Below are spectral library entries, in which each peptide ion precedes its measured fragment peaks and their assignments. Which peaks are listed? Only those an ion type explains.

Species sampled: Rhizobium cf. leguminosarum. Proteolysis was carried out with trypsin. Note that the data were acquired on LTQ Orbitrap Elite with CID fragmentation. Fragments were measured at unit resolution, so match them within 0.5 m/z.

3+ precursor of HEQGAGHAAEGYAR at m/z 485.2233
[
238.83 = 7 (a2)
266.85 = 16 (b2)
358.98 = 100 (b7++)
385.43 = 7 (b8-H2O++)
394.49 = 59 (b8++)
430.05 = 34 (b9++)
466.08 = 35 (y4)
467.09 = 9 (y4 isotope)
479.11 = 8 (prec-H2O+++)
494.64 = 16 (b10++)
523.02 = 11 (b5 or b11++)
530.32 = 9 (y11++)
580.04 = 24 (b6)
594.12 = 7 (y12++)
595.09 = 40 (y5)
596.05 = 17 (y5 isotope)
640.03 = 11 (b13++)
649.76 = 25 (y13-H2O++)
658.68 = 30 (y13++)
666.12 = 51 (y6)
667.13 = 18 (y6 isotope)
737.19 = 56 (y7)
738.20 = 19 (y7 isotope)
]
Certainty: very strong, 99%

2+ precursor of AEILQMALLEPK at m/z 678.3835
[
244.00 = 20 (y2)
314.04 = 10 (b3)
355.08 = 58 (y3-H2O)
373.08 = 49 (y3)
427.11 = 14 (b4)
486.16 = 19 (y4)
555.19 = 9 (b5)
578.25 = 14 (y10++)
599.30 = 24 (y5)
642.94 = 8 (y11++)
670.29 = 18 (y6)
757.37 = 9 (b7)
801.43 = 29 (y7)
802.52 = 9 (y7 isotope)
870.40 = 30 (b8)
929.49 = 31 (y8)
983.52 = 100 (b9)
984.48 = 19 (b9 isotope)
1042.60 = 14 (y9)
1043.49 = 8 (y9 isotope)
1112.53 = 50 (b10)
1113.40 = 9 (b10 isotope)
1155.70 = 12 (y10)
]
Certainty: very strong, 99%

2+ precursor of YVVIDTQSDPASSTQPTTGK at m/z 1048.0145
[
503.16 = 58 (y5)
504.16 = 15 (y5 isotope)
732.32 = 12 (y7)
801.32 = 10 (b7-H2O or y8-H2O)
819.33 = 35 (y8 or b7)
858.44 = 12 (y17-H2O++)
867.41 = 19 (y17++)
906.35 = 42 (y9 or b8)
1003.37 = 10 (b9-H2O)
1004.34 = 12 (b9-NH3)
1021.38 = 51 (b9)
1022.33 = 25 (b9 isotope)
1074.46 = 100 (y11)
1075.45 = 54 (y11 isotope)
1189.53 = 54 (y12)
1190.52 = 31 (y12 isotope)
1258.55 = 10 (b12-H2O or y13-H2O)
1276.55 = 63 (y13)
1277.55 = 35 (y13 isotope)
1404.62 = 12 (y14)
1405.64 = 10 (y14 isotope)
1505.63 = 21 (y15)
1506.65 = 17 (y15 isotope)
1574.68 = 21 (b15-H2O)
1575.78 = 16 (b15-H2O isotope)
1592.65 = 60 (b15)
1593.65 = 60 (b15 isotope)
1620.71 = 24 (y16)
1621.64 = 14 (y16 isotope)
]
Certainty: very strong, 99%

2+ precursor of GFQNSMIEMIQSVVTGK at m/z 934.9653
[
304.83 = 36 (y3 or a3)
590.17 = 44 (y6)
718.25 = 59 (y7)
761.16 = 40 (b7-NH3)
890.33 = 24 (b8-NH3)
907.22 = 31 (b8)
925.85 = 41 (prec-H2O++)
962.28 = 40 (y9)
1091.38 = 100 (y10)
1092.36 = 75 (y10 isotope)
1134.37 = 22 (b10-NH3)
1151.28 = 44 (b10)
1152.23 = 33 (b10 isotope)
1204.53 = 71 (y11)
1205.52 = 38 (y11 isotope)
1279.39 = 52 (b11)
1280.45 = 33 (b11 isotope)
1335.55 = 24 (y12)
1564.56 = 68 (b14)
1565.57 = 39 (b14 isotope)
1665.50 = 31 (b15)
]
Certainty: very strong, 99%

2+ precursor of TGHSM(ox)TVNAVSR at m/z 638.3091
[
295.93 = 13 (b3)
383.00 = 7 (b4)
530.04 = 8 (b5)
546.18 = 12 (y5)
559.16 = 100 (y10++)
628.28 = 11 (y6-NH3)
629.19 = 86 (prec-H2O++)
645.19 = 8 (y6)
746.33 = 20 (y7)
893.38 = 16 (y8)
980.37 = 42 (y9)
981.45 = 16 (y9 isotope)
1014.43 = 8 (b10)
]
Certainty: very strong, 99%